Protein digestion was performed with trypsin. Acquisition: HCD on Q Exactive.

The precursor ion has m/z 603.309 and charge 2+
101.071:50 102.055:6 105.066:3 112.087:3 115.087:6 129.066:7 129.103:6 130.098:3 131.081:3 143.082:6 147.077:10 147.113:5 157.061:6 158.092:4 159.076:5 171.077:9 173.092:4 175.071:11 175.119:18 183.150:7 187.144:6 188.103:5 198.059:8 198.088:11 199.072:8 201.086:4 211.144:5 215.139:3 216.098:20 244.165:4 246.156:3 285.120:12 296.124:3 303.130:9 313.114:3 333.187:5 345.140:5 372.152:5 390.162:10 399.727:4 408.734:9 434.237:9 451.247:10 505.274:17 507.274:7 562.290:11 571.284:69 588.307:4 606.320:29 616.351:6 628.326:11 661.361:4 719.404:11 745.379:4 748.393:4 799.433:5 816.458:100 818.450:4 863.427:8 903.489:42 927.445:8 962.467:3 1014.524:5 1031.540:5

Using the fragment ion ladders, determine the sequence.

With m/z 603.309 and charge 2+, the precursor has a neutral mass of 1204.603 Da.

y series | from C-terminus | start H2O + H+ (19.018):
y1 175.119: +156.101 = R
y2 246.156: +71.037 = A
y3 333.187: +87.031 = S
y4 434.237: +101.050 = T
y5 505.274: +71.037 = A
y6 606.320: +101.046 = T
y7 719.404: +113.084 = L/I
y8 816.458: +97.054 = P
y9 903.489: +87.031 = S
y10 1031.540: +128.051 = Q
Final y -> MH+: 174.07 = tentatively S + S

b ladder, starting at 1.007 for a proton, read from the N-terminus:
b2 175.071: +174.064 = a gap that fits A + C, or S + S (order open)
b3 303.130: +128.059 = Q
b4 390.162: +87.032 = S

Combined: {174.064}QSPLTATSAR. These steps give only the mass of each gap. L is written for L/I.

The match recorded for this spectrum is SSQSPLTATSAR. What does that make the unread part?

174.064 = SS (calculated 174.064)
Whole peptide: calculated 1204.605 Da, measured 1204.603.

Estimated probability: 0.99
Identified fragments: 101.071 (immonium Q), 112.087 (immonium R-NH3), 131.081 (internal-SA-CO), 147.077 (a2+), 157.061 (b2-H2O+), 158.092 (y1-NH3+), 159.076 (internal-SA), 173.092 (internal-TA), 175.071 (b2+), 175.119 (y1+), 183.150 (internal-PL-CO), 187.144 (internal-LT-CO), 188.103 (internal-SQ-CO), 198.088 (internal-SQ-H2O), 211.144 (internal-PL), 215.139 (internal-LT), 216.098 (internal-SQ), 246.156 (y2+), 285.120 (b3-H2O+), 303.130 (b3+), 333.187 (y3+), 372.152 (b4-H2O+), 390.162 (b4+), 399.727 (y8-H2O++), 408.734 (y8++), 434.237 (y4+), 505.274 (y5+), 507.274 (y10-H2O++), 588.307 (y6-H2O+), 606.320 (y6+), 719.404 (y7+), 799.433 (y8-NH3+), 816.458 (y8+), 903.489 (y9+), 1014.524 (y10-NH3+), 1031.540 (y10+)